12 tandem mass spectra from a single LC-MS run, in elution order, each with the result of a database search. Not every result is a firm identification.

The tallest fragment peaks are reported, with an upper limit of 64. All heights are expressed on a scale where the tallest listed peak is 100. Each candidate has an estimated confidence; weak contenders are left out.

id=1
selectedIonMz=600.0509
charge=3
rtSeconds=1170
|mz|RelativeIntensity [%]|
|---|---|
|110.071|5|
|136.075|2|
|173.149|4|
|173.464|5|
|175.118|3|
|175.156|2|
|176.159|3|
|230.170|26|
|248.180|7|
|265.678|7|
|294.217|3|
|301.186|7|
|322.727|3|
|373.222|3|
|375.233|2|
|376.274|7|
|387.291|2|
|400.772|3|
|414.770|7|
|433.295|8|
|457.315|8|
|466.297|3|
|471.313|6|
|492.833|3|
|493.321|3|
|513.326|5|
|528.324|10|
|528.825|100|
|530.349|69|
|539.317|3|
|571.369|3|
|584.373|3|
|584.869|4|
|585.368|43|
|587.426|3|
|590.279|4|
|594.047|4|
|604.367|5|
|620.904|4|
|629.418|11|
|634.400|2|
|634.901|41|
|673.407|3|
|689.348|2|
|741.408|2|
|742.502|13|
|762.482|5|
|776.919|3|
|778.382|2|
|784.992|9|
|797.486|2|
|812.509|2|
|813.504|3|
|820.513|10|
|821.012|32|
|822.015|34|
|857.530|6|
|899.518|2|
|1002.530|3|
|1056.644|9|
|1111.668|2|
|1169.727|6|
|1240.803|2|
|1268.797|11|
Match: no confident match
Measured neutral mass: 1797.131 Da

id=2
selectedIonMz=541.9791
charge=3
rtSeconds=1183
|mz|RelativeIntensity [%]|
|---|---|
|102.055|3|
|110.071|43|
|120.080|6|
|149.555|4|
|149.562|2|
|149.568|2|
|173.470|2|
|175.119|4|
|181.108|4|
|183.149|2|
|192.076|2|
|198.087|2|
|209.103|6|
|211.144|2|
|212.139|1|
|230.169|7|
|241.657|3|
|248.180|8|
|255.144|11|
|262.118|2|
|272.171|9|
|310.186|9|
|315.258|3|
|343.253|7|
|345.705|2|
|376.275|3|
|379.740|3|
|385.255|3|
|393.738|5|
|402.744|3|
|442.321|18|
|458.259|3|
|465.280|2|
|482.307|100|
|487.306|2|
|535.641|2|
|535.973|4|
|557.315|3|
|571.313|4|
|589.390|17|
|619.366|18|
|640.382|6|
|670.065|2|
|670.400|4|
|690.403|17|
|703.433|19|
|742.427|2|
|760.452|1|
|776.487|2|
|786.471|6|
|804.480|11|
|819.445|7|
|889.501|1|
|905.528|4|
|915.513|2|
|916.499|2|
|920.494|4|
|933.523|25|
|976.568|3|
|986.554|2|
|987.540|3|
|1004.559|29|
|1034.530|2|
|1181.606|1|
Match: no peptide assigned
Measured neutral mass: 1622.915 Da

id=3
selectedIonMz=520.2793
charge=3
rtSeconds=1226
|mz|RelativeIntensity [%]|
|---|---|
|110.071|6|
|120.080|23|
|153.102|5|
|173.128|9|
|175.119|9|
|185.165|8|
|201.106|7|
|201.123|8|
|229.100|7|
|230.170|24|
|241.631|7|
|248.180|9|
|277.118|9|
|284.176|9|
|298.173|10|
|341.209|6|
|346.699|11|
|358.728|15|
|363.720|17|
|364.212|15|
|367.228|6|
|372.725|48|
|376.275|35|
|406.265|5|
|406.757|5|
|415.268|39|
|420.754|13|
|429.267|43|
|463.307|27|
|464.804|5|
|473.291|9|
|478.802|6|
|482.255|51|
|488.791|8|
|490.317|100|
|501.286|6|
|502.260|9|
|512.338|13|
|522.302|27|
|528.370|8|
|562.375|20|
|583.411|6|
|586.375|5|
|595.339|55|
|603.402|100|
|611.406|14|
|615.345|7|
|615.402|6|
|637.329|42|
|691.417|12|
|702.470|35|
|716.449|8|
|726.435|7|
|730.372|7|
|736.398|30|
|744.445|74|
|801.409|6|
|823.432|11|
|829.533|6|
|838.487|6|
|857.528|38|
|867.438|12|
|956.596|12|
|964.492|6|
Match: [TMT6plex]-HDLPMVN[Deamidated]ALYR
Probability correct: 0.99
Alternative assignments: none in contention
Modified residues: a TMT 6/10/11-plex tag on the N-terminus and deamidation on N7
Chemical formula: C67[13C]4H112N17[15N]O19S
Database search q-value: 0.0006
Taxon: Chaetomium thermophilum
Measured neutral mass: 1557.816 Da
Residues the ladder does not order: A8-Y10
Fragment ions: b3 (595.339); b2 (482.255); y5 (637.329); y6 (736.398); y4 (522.302); tag ion (230.170); y7 (867.438); b5 (823.432); b4++ (346.699); b3++ (298.173); y1 (175.119); b2++ (241.631); b1 (367.228); y8 (964.492); imm. H (110.071)

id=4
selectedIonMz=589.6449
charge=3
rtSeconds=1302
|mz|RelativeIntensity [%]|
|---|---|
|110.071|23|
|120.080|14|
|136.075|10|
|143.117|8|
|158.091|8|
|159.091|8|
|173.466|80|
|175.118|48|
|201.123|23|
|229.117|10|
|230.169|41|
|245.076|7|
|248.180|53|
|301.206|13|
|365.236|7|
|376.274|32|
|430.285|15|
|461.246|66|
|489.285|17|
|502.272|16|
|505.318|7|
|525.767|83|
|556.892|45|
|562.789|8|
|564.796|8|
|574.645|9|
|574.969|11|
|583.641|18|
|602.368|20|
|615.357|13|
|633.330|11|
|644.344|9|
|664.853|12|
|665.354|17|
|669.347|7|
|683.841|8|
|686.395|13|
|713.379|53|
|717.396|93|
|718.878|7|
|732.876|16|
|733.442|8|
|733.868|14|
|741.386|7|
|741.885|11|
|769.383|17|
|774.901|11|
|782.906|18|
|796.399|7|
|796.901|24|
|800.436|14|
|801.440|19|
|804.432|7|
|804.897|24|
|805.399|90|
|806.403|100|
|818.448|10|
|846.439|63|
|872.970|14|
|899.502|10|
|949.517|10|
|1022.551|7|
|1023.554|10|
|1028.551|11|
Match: [TMT6plex]-ATSLDEVNALAQQR plus a sodium ion in place of a proton (+21.982 Da), site not determined
Probability correct: 0.90
Alternative assignments: none in contention
Taxon: Chaetomium thermophilum
Measured neutral mass: 1765.913 Da
Fragment ions: b5 (717.396); y9++ (525.767); y1 (175.118); tag ion (230.169); b4 (602.368); parent-H2O+++ (583.641); b3 (489.285); y4 (502.272); y13++ (733.868); y7 (800.436); y5 (615.357); b1 (301.206); y6 (686.395); y8 (899.502); y1-NH3 (158.091)

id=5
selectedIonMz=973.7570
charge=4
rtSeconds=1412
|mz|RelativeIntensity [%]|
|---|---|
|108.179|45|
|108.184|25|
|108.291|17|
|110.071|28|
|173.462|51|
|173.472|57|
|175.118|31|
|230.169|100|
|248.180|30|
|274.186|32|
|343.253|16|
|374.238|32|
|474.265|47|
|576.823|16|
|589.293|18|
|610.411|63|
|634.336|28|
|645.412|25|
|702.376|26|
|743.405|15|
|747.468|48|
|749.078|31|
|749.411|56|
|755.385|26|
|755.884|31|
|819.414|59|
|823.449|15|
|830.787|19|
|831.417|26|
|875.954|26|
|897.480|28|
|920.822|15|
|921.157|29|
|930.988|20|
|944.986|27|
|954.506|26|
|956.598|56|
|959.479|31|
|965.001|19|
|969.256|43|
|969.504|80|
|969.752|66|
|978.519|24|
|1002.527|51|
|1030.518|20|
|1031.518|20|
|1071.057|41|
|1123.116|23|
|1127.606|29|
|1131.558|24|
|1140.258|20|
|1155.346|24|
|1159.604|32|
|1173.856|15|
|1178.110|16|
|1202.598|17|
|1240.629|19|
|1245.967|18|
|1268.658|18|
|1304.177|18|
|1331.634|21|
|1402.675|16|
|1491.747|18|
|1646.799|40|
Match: [TMT6plex]-LGPLHYNQDQNQLHK[TMT6plex]PFAEATAQEIDAEVR as its M+1 isotope
Probability correct: 0.99
Alternative assignments: none in contention
Modified residues: a TMT 6/10/11-plex tag on the N-terminus and a TMT 6/10/11-plex tag on K15
Chemical formula: C166[13C]8H270N46[15N]2O53
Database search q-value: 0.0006
Taxon: Chaetomium thermophilum
Measured neutral mass: 3890.999 Da (M+1 peak)
Residues the ladder does not order: G2-L4, Y6-Q8, Q10-N11, P16-F17, A27-E28
Fragment ions: tag ion (230.169); parent-NH3++++ iso1 (969.504); parent-NH3++++ iso2 (969.752); b4 (610.411); b12++ (819.414); b15+++ iso1 (749.411); y16++ (1002.527); b5 (747.468); y4 (474.265); parent-NH3++++ (969.256); y17++ (1071.057); y15 (1646.799); y2 (274.186); b5++ (374.238); b11++ iso1 (755.884); y1 (175.118); y8 (959.479); b15+++ (749.078); y18++ (1127.606); b20+++ iso1 (921.157); imm. H (110.071); b9++ (634.336); y7 (831.417); y6 (702.376); b11++ (755.385); b21+++ (954.506); b13++ (875.954); y10 (1131.558); b15++ (1123.116); y12 (1331.634); y9 iso1 (1031.518); y9 (1030.518); y5 (589.293); b11-H2O (1491.747); y21-NH3++ (1304.177); y11 (1202.598); b1 (343.253); y13 (1402.675); b8++ (576.823); b20+++ (920.822)

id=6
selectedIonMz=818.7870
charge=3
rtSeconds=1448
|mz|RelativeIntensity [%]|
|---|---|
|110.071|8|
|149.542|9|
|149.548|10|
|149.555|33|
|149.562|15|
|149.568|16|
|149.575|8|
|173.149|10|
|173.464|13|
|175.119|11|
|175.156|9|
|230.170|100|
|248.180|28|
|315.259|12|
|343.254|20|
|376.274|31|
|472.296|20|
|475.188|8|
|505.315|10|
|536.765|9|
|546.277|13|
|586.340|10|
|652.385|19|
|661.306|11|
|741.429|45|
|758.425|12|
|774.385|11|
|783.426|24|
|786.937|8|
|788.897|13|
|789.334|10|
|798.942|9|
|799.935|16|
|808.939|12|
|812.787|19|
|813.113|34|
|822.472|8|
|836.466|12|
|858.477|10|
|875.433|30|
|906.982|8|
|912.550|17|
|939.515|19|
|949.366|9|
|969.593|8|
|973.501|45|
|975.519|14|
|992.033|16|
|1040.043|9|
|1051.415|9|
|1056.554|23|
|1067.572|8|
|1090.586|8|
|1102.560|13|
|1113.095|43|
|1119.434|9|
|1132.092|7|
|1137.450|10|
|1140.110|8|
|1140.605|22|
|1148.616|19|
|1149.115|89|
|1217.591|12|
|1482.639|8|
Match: [TMT6plex]-IEGLSED[Carbamidomethyl]K[TMT6plex]QGVMFEK[TMT6plex]
Probability correct: 0.35
Alternative assignments: none in contention
Measured neutral mass: 2453.339 Da
Fragment ions: tag ion (230.170); parent-NH3+++ (813.113); y1 (376.274); y4 (783.426); y14++ (1056.554); b1 (343.254); b2 (472.296); y3 (652.385); parent-H2O+++ (812.787); y6 (939.515); y13++ (992.033); b13++ (975.519); a1 (315.259); b9++ (758.425); b11++ (836.466); y2 (505.315); b6 (858.477); b14++ (1040.043); y9++ (798.942); y7 (1067.572); y11++ (906.982); b10++ (786.937)

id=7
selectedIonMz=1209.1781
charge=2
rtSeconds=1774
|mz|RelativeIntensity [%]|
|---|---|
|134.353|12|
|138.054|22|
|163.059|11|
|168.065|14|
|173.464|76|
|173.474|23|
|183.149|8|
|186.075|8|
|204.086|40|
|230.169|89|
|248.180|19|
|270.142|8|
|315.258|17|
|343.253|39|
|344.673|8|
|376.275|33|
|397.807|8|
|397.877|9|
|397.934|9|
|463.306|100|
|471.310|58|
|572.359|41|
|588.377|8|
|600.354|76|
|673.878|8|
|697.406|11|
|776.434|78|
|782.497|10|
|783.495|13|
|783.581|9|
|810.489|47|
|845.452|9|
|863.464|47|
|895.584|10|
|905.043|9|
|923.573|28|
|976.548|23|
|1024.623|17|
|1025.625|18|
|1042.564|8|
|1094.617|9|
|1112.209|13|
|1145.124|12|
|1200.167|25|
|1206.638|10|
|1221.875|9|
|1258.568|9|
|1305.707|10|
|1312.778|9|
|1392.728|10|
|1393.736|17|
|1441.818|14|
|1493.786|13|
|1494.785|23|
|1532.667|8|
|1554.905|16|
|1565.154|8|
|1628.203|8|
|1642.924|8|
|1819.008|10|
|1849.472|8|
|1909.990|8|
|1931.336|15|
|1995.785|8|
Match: [TMT6plex]-IQEPIITSVTELSPTDSK[TMT6plex] as its M+1 isotope
Probability correct: 0.99
Alternative assignments: none in contention
Modified residues: a TMT 6/10/11-plex tag on the N-terminus and a TMT 6/10/11-plex tag on K18
Chemical formula: C101[13C]8H184N22[15N]2O36
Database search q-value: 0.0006
Taxon: Chaetomium thermophilum
Measured neutral mass: 2416.342 Da (M+1 peak)
Residues the ladder does not order: T10-E11, P14-D16
Fragment ions: y2 (463.306); tag ion (230.169); y5 (776.434); b3 (600.354); b2 (471.310); b5 (810.489); y6 (863.464); a3 (572.359); b1 (343.253); y1 (376.275); b6 (923.573); parent-NH3++ (1200.167); y7 (976.548); y12 iso1 (1494.785); b7 iso1 (1025.625); a1 (315.258); y11 iso1 (1393.736); b7 (1024.623); y12 (1493.786); a5 iso1 (783.495); b4 (697.406); a5 (782.497); y9 (1206.638); y10 (1305.707); a6 (895.584); y11 (1392.728); y6-H2O (845.452); b8-NH3 (1094.617)

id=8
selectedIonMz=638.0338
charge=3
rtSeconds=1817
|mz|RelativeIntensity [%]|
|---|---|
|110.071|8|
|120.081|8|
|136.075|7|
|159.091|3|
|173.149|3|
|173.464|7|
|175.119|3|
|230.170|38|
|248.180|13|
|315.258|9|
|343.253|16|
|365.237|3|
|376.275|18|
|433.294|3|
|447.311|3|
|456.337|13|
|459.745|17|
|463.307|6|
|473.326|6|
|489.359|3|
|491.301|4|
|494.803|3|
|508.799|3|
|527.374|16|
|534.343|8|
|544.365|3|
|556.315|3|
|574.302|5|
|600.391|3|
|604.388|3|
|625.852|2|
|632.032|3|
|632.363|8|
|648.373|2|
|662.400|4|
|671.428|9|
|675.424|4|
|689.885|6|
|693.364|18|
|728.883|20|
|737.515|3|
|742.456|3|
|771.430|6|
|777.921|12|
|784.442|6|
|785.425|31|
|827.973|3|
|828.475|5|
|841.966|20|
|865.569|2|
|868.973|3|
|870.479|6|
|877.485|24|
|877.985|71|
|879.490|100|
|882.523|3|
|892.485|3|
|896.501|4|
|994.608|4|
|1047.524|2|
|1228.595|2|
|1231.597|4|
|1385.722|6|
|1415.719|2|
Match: [TMT6plex]-LLAPIQEAYQASK[TMT6plex], carrying a sodium ion in place of a proton (+21.982 Da) at an undetermined site
Probability correct: 0.90
Alternative assignments: none in contention
Taxon: Chaetomium thermophilum
Measured neutral mass: 1911.080 Da
Fragment ions: tag ion (230.170); y12++ (785.425); y11++ (728.883); y1 (376.275); y10++ (693.364); b1 (343.253); b3 (527.374); b2 (456.337); a1 (315.258); parent-NH3+++ (632.363); y3 (534.343); imm. Y (136.075); y2 (463.307); y10 (1385.722); y6 (896.501); y4 (662.400); parent-H2O+++ (632.032); b5 (737.515); b6 (865.569); y7 (1047.524)

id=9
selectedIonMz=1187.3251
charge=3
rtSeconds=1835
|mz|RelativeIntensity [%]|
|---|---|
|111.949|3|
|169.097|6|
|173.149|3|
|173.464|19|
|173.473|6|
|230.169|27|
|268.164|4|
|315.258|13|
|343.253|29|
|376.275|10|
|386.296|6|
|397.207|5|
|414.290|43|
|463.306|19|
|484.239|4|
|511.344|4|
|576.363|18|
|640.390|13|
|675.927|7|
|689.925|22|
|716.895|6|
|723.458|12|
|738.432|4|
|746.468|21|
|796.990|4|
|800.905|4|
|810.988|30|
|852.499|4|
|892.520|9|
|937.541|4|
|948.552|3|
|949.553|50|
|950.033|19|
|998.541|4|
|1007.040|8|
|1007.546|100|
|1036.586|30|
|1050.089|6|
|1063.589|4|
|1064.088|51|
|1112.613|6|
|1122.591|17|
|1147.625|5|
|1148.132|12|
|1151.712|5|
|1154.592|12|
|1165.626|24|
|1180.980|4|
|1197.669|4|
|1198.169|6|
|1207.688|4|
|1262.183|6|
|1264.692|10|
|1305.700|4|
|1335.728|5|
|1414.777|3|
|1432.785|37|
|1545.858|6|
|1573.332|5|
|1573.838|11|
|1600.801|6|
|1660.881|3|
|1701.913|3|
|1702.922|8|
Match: [TMT6plex]-IAPPAK[TMT6plex]DQVIEYDDLPAVESPEFLSK[TMT6plex] as its M+1 isotope
Probability correct: 0.99
Alternative assignments: none in contention
Modified residues: a TMT 6/10/11-plex tag on the N-terminus, a TMT 6/10/11-plex tag on K6 and a TMT 6/10/11-plex tag on K26
Chemical formula: C155[13C]12H263N32[15N]3O49
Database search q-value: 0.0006
Taxon: Chaetomium thermophilum
Measured neutral mass: 3558.953 Da (M+1 peak)
Residues the ladder does not order: P4-D7, F23-L24
Fragment ions: b14++ (1007.546); b15++ (1064.088); y6 (949.553); b2 (414.290); y11 (1432.785); b11++ (810.988); y7 (1036.586); b1 (343.253); tag ion (230.169); y8 (1165.626); b9++ (689.925); b10++ (746.468); b13++ (950.033); y2 (463.306); b7++ (576.363); a1 (315.258); b8++ (640.390); y4 (723.458); b17++ (1148.132); y24++ iso1 (1573.838); y1 (376.275); y9 (1264.692); b12++ (892.520); y11++ (716.895); AP internal (169.097); y12 (1545.858); b18++ iso1 (1198.169); b16++ (1112.613); a2 (386.296); b19++ (1262.183); y8-H2O (1147.625); DLPA internal (397.207); y10 (1335.728); y24++ (1573.332); b7 (1151.712); PAV internal (268.164); y5 (852.499); parent-H2O+++ (1180.980); b20++ (1305.700); b14-H2O++ (998.541); b18++ (1197.669); PPAK[TMT6plex]D internal (738.432); b3 (511.344); PAVES internal (484.239); y13 (1660.881); y11-H2O (1414.777)

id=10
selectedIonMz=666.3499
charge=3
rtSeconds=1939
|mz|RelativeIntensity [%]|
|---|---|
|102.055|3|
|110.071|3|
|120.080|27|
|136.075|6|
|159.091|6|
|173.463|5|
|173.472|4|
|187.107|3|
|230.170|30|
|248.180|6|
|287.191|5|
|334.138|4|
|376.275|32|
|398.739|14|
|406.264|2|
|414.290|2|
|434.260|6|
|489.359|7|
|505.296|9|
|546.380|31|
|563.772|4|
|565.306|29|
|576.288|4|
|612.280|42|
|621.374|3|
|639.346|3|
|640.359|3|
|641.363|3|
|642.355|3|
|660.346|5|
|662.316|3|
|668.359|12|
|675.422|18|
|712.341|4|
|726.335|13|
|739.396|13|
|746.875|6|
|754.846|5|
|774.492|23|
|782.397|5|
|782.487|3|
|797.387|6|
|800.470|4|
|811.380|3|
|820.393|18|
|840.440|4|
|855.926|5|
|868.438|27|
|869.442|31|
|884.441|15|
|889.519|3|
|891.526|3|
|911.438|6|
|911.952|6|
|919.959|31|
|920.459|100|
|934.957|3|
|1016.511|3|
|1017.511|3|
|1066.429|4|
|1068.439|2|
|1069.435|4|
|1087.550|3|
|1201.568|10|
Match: [TMT6plex]-GFAYAEFADVEGLK[TMT6plex] plus a sodium ion in place of a proton (+21.982 Da), site not determined
Probability correct: 0.90
Alternative assignments: none in contention
Taxon: Chaetomium thermophilum
Measured neutral mass: 1996.028 Da
Fragment ions: y1 (376.275); y3 (546.380); tag ion (230.170); y8++ (565.306); b6 (868.438); imm. F (120.080); y5 (774.492); y4 (675.422); b5 (739.396); b4 (668.359); b3 (505.296); y2 (489.359); b2 (434.260); imm. Y (136.075); y11++ (746.875); b1 (287.191); parent-H2O+++ (660.346); y12++ (782.397); y13++ (855.926); a6 (840.440); imm. E (102.055); a2 (406.264)

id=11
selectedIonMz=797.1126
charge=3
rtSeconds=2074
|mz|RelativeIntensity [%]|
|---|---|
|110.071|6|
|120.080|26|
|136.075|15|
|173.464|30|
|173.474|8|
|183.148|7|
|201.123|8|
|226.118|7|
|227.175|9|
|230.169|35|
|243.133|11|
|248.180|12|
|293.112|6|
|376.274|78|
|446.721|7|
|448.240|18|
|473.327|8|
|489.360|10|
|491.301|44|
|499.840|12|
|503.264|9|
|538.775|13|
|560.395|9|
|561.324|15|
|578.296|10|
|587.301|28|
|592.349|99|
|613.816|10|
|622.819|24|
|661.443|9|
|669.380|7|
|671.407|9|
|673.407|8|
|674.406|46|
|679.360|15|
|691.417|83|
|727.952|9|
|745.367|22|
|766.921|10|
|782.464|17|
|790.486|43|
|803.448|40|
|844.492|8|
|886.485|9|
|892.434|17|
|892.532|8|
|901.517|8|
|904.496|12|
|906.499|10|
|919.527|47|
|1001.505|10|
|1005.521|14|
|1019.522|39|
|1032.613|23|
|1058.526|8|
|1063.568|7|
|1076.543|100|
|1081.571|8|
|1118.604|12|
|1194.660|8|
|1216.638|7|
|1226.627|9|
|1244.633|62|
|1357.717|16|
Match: [TMT6plex]-W[Dioxidation]LIETDGPALLEVVTDK[TMT6plex]
Probability correct: 0.90
Alternative assignments: none in contention
Modified residues: a TMT 6/10/11-plex tag on the N-terminus, dioxidation on W1 and a TMT 6/10/11-plex tag on K17
Chemical formula: C103[13C]8H179N21[15N]2O34
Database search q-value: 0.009
Taxon: Chaetomium thermophilum
Measured neutral mass: 2388.316 Da
Residues the ladder does not order: P8-A9
Fragment ions: b7 (1076.543); y3 (592.349); y4 (691.417); y1 (376.274); b9 (1244.633); y6 (919.527); b3 (674.406); y2 (491.301); y5 (790.486); b4 (803.448); b6 (1019.522); tag ion (230.169); y7 (1032.613); b1 (448.240); b10 (1357.717); b2 (561.324); b5 (904.496); IE internal (243.133); b6-H2O (1001.505); y15-NH3++ (906.499); LI internal (227.175); b9-H2O (1226.627); b5-H2O (886.485); VT internal (201.123); y4-H2O (673.407); b7-H2O (1058.526); y6-H2O (901.517); GPA internal (226.118); a9 (1216.638)

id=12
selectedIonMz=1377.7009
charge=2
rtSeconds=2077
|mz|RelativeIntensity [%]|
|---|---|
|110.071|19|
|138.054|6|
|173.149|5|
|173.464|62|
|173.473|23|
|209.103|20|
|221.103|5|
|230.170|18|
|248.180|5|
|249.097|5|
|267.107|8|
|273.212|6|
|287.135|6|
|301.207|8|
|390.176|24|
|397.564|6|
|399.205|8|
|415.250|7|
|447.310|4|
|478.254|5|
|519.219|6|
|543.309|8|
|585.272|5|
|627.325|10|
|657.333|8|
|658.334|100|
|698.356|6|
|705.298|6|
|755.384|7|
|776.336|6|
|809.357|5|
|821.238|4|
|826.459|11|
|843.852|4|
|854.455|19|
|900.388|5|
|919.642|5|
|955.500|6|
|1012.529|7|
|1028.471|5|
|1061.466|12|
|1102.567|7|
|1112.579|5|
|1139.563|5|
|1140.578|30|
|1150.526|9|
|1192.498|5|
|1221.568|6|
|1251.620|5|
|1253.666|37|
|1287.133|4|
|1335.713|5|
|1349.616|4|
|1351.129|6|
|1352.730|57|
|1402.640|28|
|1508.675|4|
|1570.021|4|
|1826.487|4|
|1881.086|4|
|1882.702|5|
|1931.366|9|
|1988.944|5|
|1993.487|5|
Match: [TMT6plex]-ANQDPVTGQLVPLMGIDAWEHAY
Probability correct: 0.90
Alternative assignments: none in contention
Modified residues: a TMT 6/10/11-plex tag on the N-terminus
Chemical formula: C121[13C]4H189N30[15N]O37S
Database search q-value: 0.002
Taxon: Chaetomium thermophilum
Measured neutral mass: 2753.387 Da
Residues the ladder does not order: P12-L13, G15-D17, A22-Y23
Fragment ions: b4 (658.334); b11 (1352.730); b10 (1253.666); b9 (1140.578); y12 (1402.640); y3 (390.176); HA internal (209.103); imm. H (110.071); b6 (854.455); tag ion (230.170); y9 (1061.466); a6 (826.459); b1 (301.207); b3 (543.309); EH internal (267.107); PLMG internal (399.205); b5 (755.384); b8 (1012.529); b2 (415.250); y5 (705.298); a1 (273.212); b7 (955.500); y6 (776.336); TGQ internal (287.135); y4 (519.219); b21++ (1251.620); b11-NH3 (1335.713); EH-H2O internal (249.097); a9 (1112.579); y10 (1192.498)

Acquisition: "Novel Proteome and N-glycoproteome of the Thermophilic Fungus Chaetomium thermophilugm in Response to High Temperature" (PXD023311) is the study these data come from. Sample origin: Thermochaetoides thermophila. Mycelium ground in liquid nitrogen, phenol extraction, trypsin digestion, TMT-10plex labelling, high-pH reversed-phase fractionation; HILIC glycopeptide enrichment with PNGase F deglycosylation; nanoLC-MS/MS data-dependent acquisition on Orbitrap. Experimental condition: strain: CGMCC 3.17990; material: mycelium; medium: CCM medium; time: 3 days growth; temperature: 30, 50 and 55 °C mixed in one TMT set; fraction: 17. The peptides come from proteins digested with trypsin. Fragmentation: HCD; instrument: Q Exactive Plus.